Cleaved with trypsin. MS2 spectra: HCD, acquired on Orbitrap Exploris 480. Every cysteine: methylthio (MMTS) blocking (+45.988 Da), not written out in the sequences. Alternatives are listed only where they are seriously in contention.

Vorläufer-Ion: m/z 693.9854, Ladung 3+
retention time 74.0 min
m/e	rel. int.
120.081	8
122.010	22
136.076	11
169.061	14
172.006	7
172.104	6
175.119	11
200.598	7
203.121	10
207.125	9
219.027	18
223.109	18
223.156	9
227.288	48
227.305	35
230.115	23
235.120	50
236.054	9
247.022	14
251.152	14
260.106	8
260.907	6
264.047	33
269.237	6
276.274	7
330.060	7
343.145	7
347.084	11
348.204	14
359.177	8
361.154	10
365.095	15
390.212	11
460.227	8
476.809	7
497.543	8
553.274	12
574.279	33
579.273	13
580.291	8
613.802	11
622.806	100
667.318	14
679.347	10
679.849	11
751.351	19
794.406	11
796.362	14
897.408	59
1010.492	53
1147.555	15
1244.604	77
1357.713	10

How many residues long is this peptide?
18 residues in total.

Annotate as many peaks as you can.
y(1) +R = 175.12, y(4) +GAS = 390.21, y(5) +Y = 553.27, y(6) +N = 667.32, y(7) +E = 796.36, y(8) +T = 897.41, y(9) +L = 1010.49, y(10) +H = 1147.56, y(10)++ = 574.28, y(11) +P = 1244.60, y(11)++ = 622.81, y(12)++ +I = 679.35, y(14)++ +MV = 794.41, b(2) +CN = 264.05, b(3) +T = 365.10, y(11)-H2O++ = 613.80, b(2)-NH3 = 247.02, b(3)-H2O = 347.08, a(1) = 122.01, a(2) = 236.05, int PH-CO = 207.13, int HL-CO = 223.16, int TQ = 230.12, int PH = 235.12, int HL = 251.15, int QM = 260.11, int TQM-H2O = 343.15, int IPH = 348.20, int QMV = 359.18, int TQM = 361.15, int TQMV = 460.23, imm(Y) = 136.08, y(12)++ M+1 = 679.85

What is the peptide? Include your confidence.
CNTQMVIPHLTENYGASR
Chance of being right: 99%

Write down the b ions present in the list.
b2 and b3.

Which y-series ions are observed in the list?
y1, y4, y5, y6, y7, y8, y9, y10, y11, y12 and y14.

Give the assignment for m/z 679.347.
The peak at m/z 679.347 is the ion y(12)++, which here means the last 12 residues (IPHLTENYGASR), charge 2+.